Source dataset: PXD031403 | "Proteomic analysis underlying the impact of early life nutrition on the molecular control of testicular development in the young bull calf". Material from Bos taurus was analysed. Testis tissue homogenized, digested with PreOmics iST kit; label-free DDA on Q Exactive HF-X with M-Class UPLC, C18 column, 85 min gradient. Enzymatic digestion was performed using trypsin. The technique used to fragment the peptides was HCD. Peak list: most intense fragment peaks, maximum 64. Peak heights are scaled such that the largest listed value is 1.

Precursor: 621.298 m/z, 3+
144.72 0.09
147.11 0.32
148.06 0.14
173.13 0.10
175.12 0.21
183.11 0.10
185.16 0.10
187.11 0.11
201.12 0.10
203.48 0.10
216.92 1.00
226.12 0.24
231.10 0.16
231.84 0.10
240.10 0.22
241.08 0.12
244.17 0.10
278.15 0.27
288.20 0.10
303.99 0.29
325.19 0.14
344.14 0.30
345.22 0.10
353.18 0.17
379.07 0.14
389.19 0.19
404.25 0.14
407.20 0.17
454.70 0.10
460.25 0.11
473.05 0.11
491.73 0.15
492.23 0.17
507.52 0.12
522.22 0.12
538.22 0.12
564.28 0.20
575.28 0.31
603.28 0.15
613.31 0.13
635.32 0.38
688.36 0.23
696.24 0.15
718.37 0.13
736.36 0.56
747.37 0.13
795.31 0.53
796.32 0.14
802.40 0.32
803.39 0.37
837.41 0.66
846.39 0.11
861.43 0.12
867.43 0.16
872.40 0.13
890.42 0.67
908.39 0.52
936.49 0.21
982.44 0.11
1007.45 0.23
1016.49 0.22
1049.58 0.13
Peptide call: EEGC(+57.02)THVIVTTAC(+57.02)GSLK
Conf.: very high
Monoisotopic mass: 1860.8710 Da
Intensity explained: 30%
Bonds covered: 8 of 16
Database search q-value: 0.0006
Species: Bos taurus
Precursor neutral mass: 1860.872 Da
Residues whose order the peaks leave open: G3-V7, G14-L16
Assigned peaks: y(1) 147.11, a(2) 231.10, b(2)-H2O 241.08, y(4) 404.25, b(8)-H2O++ 454.70, y(5) 564.28, y(6) 635.32, b(6)-H2O 696.24, b(7)-H2O 795.31, y(15)++ 802.40, y(8) 837.41, b(8)-H2O 908.39, y(9) 936.49, y(10) 1049.58